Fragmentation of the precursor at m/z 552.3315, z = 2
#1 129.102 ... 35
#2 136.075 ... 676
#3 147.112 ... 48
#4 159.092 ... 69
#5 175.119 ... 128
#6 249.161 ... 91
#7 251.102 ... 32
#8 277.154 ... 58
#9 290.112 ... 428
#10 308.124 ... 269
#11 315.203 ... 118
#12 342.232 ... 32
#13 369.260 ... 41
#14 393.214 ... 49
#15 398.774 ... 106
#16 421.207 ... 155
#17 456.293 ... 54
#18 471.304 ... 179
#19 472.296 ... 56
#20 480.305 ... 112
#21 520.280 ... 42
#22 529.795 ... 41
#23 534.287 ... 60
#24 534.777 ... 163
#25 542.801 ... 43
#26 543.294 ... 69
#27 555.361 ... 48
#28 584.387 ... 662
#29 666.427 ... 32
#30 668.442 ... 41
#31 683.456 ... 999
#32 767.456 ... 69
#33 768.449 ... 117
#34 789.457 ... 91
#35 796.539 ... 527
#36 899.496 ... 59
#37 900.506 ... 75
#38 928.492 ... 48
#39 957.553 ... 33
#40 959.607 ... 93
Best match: GSYLVIRPAK
Confidence: 99%
Formula: C51H86N14O13 | Calculated mass: 1102.6499 Da | Precursor mass error: -1.3 ppm | Explained intensity: 81% | Backbone bonds with an ion: 7 of 9 | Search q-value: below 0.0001 | Neutral mass: 1102.648 Da | Order not shown by the fragments: G1-S2, P8-A9
Fragment assignments: y(1)-H2O = 129.10; Imm-Y = 136.08; y(1) = 147.11; int YL-CO = 249.16; int SY = 251.10; int YL = 277.15; b(3)-H2O = 290.11; b(3) = 308.12; y(3) = 315.20; y(6)²⁺ = 342.23; int VIR = 369.26; a(4) = 393.21; y(7)²⁺ = 398.77; b(4) = 421.21; y(4) = 471.30; y(8)²⁺ = 480.31; b(5) = 520.28; y(5) = 584.39; y(6)-NH3 = 666.43; y(6) = 683.46; b(7) = 789.46; y(7) = 796.54; b(9) = 957.55; y(8) = 959.61

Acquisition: The sample analysed here came from Akkermansia muciniphila ATCC BAA-835. The sample: strain: MucT (ATCC BAA-835); material: cells; medium: basal medium; treatment: vehicle control; time: 12 h. The digesting enzyme was trypsin. Data were collected with HCD fragmentation on Orbitrap Exploris 480.